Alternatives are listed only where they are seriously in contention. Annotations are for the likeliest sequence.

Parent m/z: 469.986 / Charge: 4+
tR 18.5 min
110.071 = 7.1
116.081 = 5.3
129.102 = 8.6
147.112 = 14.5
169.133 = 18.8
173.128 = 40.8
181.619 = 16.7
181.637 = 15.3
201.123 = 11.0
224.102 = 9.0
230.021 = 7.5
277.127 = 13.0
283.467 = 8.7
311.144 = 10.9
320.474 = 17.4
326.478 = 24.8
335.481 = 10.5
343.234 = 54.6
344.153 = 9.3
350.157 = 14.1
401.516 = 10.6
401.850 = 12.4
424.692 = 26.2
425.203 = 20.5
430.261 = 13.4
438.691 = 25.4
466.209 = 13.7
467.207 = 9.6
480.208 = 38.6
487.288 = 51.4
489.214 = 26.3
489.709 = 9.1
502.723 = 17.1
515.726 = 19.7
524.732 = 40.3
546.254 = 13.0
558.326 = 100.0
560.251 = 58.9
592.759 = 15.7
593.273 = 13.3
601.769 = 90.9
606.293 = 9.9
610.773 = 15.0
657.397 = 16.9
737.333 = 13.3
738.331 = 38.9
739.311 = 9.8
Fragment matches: 558.326 y6, 601.769 b12-H2O^2, 560.251 b11^2, 343.234 y3, 487.288 y5, 173.128 int TV-CO, 524.732 b10^2, 480.208 b9-H2O^2, 489.214 b9^2, 438.691 b8^2, 326.478 b9^3, 515.726 b10-H2O^2, 657.397 y7, 610.773 b12^2, 147.112 y1, 350.157 b10^3, 201.123 int TV, 739.311 b7, 129.102 y1-H2O, 110.071 H immonium
First choice: DRDGHGTHTAATVAGSPVK
Est. probability: 99%
Mods: none; Formula: C77H125N27O28; Monoisotopic mass: 1875.9187 Da; Intensity explained: 64%; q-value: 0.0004; Stretches of unproven order: D1-T7, G15-S16, P17-V18

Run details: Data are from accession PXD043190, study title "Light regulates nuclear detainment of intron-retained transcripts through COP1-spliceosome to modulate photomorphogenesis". organism=Arabidopsis thaliana. Proteins were digested with trypsin. Run on Orbitrap Fusion, fragmented with HCD.